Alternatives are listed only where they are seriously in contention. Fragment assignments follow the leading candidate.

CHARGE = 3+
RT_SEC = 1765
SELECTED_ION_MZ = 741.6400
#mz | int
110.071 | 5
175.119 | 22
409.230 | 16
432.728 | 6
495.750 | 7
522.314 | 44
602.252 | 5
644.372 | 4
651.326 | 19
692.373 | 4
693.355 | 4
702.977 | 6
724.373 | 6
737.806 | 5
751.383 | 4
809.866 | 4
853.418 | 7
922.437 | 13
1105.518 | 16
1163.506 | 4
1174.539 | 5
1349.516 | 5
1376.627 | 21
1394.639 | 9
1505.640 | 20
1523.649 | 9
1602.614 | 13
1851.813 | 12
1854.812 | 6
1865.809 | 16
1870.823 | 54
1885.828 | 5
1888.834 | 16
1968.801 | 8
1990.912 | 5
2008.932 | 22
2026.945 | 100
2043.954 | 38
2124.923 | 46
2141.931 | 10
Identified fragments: 110.071 H immonium | 175.119 y1 | 409.230 y3 | 432.728 b6^2 | 495.750 b8-H3PO4^2 | 522.314 y4 | 602.252 b9^2 | 651.326 b4 | 724.373 y6 | 737.806 y13-H3PO4^2 | 853.418 y7 | 922.437 y8-H3PO4 | 1105.518 b9-H3PO4
Assignment: [+304.2071]-GSSDGRGS[+79.9663]DS[+79.9663]ESDLPHR, probability 98%
Mods: a TMTpro tag on the N-terminus, phosphorylation on S8 and phosphorylation on S10; Explained intensity: 28%; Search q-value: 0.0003; Observed mass: 2221.898 Da; Order not shown by the fragments: G1-D4, G5-R6, G7-D9, S12-D13, P15-H16

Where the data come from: Taxonomy: Rattus norvegicus. Sample details: material: hippocampus; time: young adult (8 weeks old at start); extract: phosphopeptide enrichment; tmt mix: ethanol gavage and water gavage rats; fraction: 3. The peptides come from proteins digested with trypsin. These spectra were measured on Q Exactive HF.